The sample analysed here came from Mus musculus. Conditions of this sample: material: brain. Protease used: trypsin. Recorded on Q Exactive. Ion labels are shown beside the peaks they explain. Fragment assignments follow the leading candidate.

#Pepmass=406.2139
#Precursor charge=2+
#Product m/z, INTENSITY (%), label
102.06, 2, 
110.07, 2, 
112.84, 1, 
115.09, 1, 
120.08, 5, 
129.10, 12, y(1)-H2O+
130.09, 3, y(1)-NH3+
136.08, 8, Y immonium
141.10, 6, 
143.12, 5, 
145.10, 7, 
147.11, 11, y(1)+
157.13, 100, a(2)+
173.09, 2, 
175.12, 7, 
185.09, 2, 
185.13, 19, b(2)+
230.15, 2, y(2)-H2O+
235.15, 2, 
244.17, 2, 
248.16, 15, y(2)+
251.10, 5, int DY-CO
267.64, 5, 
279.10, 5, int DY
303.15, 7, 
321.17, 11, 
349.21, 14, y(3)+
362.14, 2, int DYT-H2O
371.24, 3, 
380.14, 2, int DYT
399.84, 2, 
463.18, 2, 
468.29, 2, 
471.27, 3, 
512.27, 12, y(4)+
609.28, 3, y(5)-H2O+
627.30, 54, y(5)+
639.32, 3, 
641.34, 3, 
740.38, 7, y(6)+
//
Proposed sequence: AIDYTTK
Match probability: 0.99
Modifications: none
Calculated monoisotopic mass: 810.4123 Da
Error: +1.1 ppm
Bond coverage: 6 of 6
Organism: Mus musculus